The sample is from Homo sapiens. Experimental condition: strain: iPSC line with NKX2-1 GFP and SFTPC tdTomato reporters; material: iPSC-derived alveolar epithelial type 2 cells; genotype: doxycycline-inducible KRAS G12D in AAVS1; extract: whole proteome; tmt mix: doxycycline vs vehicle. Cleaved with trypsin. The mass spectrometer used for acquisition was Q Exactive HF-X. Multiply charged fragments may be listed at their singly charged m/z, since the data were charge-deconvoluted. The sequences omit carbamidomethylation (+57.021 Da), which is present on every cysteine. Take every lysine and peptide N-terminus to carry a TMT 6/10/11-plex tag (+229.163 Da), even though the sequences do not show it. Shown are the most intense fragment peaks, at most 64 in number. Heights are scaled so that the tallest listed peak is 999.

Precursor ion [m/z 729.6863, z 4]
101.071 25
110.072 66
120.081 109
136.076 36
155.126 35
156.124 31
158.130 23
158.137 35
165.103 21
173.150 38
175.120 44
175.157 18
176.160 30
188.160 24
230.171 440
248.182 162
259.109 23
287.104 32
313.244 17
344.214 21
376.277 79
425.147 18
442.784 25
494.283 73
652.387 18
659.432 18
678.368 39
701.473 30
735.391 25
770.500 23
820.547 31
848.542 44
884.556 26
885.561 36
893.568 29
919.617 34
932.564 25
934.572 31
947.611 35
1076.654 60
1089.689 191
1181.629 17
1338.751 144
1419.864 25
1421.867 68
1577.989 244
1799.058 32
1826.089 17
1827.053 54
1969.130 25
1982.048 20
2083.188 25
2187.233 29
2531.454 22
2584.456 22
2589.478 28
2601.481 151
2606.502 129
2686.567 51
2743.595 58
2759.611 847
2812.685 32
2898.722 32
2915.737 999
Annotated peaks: 376.277 (y1), 893.568 (y3), 1089.689 (y5), 1577.989 (y7), 1969.130 (y10), 344.214 (b1), 701.473 (b2), 848.542 (b3), 947.611 (b4), 1076.654 (b5), 1338.751 (b7), 1827.053 (b9), 820.547 (a3), 919.617 (a4), 1799.058 (a9), 2915.737 (precursor), 120.081 (imm(F)), 230.171 (whole tag)
Candidates:
  NKFVEFDMKPVCKK, confident
Molecular formula: C120[13C]20H228N25[15N]5O31S2
Precursor mass error: +0.3 ppm
Explained intensity: 50%
Bond coverage: 9 of 13
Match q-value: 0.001
Taxon: Homo sapiens
Residues whose order the peaks leave open: F6-D7, M8-K9, P10-V11, C12-K13